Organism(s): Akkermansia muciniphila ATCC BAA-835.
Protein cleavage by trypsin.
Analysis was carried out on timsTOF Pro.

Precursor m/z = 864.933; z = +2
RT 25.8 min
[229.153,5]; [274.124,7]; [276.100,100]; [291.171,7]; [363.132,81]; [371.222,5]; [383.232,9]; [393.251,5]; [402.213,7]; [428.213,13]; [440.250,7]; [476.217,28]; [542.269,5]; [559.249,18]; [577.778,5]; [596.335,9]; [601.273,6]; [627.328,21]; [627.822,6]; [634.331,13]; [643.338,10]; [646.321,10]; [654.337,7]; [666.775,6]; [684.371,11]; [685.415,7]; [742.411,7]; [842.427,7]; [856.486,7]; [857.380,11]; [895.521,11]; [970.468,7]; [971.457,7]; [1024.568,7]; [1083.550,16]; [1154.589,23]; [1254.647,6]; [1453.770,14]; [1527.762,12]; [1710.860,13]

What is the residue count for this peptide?
16 residues long.

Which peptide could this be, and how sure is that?
C[Carbamidomethyl]LGVEPSNLIAVISPC[Carbamidomethyl]
Confidence: 99%
Lower-ranked matches: n/a

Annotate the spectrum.
276.100 -> y2, 363.132 -> y3, 476.217 -> y4, 646.321 -> y6, 274.124 -> b2, 559.249 -> b5, 857.380 -> b8, 970.468 -> b9, 1083.550 -> b10, 1154.589 -> b11, 1453.770 -> b14, 596.335 -> PSNLIA internal

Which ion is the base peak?
Ion y2 is the peak at m/z 276.100: the last 2 residues (PC), charge 1+.